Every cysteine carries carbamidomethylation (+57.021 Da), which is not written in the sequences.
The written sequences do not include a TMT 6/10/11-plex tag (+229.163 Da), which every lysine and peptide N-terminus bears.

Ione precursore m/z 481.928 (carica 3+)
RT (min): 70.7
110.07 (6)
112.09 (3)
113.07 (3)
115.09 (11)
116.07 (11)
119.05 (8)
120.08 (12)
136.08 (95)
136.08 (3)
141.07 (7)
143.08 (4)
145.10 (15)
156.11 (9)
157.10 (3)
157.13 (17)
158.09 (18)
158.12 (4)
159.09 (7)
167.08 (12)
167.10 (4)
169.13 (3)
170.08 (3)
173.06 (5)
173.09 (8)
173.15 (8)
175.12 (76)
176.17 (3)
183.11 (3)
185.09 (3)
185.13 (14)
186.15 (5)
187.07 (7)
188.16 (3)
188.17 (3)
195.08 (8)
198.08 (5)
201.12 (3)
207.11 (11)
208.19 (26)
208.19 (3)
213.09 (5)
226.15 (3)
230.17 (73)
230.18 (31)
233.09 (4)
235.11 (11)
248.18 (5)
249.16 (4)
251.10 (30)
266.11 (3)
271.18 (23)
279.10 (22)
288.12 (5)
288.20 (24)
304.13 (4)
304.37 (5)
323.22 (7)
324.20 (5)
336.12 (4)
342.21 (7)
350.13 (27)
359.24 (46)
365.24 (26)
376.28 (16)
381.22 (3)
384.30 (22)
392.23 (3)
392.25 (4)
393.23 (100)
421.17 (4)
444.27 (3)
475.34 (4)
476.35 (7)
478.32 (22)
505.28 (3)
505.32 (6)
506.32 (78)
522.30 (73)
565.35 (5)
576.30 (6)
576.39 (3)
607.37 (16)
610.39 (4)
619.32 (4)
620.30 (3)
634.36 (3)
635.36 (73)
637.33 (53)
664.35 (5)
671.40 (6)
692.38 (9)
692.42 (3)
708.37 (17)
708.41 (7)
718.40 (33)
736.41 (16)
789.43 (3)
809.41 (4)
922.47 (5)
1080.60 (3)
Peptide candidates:
* YLETADYAIR [0.99]
Modified residues: only the fixed ones
Share of listed intensity explained: 74%
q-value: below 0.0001
Protein: AP-2 complex subunit alpha-1 (AP2A1, O95782)
Protein's organism: Homo sapiens
Observed mass: 1442.762 Da
Residues whose order the peaks leave open: none
Marked peaks:
ion	m/z
imm. R-NH3	112.09
imm. Y	136.08
int TA-CO	145.10
int AI-CO	157.13
y1-NH3	158.09
int TA	173.09
y1	175.12
int AI	185.13
int AD	187.07
int YA-CO	207.11
intact tag	230.17
int YA	235.11
int DY-CO	251.10
y2-NH3	271.18
int DY	279.10
int TAD	288.12
y2	288.20
y3-NH3	342.21
int ADY	350.13
y3	359.24
a1	365.24
b1	393.23
int ADYA	421.17
a2	478.32
y4-NH3	505.28
b2	506.32
y4	522.30
a3	607.37
y5-H2O	619.32
y5-NH3	620.30
b3	635.36
y5	637.33
y6	708.37
a4	708.41
b4-H2O	718.40
b4	736.41
b5-H2O	789.43
y7	809.41
b6	922.47

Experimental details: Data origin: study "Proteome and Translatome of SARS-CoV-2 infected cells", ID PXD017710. The biological source of the sample is Homo sapiens. The digesting enzyme was trypsin. Instrument: Q Exactive HF (fragmentation by HCD).